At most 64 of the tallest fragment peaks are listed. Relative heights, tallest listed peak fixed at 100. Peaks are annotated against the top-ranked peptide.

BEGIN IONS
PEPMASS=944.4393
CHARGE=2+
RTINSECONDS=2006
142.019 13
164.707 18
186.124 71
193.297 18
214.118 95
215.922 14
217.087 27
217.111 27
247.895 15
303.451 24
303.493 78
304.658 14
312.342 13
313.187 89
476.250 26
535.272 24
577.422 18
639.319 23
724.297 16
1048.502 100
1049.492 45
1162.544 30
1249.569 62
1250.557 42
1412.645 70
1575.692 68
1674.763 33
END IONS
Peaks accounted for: 186.124 [a2], 214.118 [b2], 313.187 [b3], 476.250 [b4], 535.272 [y4], 639.319 [b5], 1048.502 [y8], 1162.544 [y9], 1249.569 [y10], 1412.645 [y11], 1575.692 [y12], 1674.763 [y13]
Putative peptide: NVVYYSNPTWENHHK
Est. probability: 99%
Modifications: none
Elemental formula: C86H118N24O25
Calculated mass: 1886.8700 Da
Precursor error: -3.1 ppm
Matched intensity: 64%
Cleavages seen: 7 of 14
Protein match: Aspartate aminotransferase, cytoplasmic (Got1, Q8IHB4)
Taxon: Drosophila melanogaster

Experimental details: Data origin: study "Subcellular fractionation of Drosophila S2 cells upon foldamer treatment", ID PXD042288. Sample origin: Drosophila melanogaster. Experimental condition: material: cultured cells; medium: Schneider's Drosophila medium; time: 48 h. The proteins had been digested by trypsin. Fragmentation: HCD; instrument: Q Exactive HF.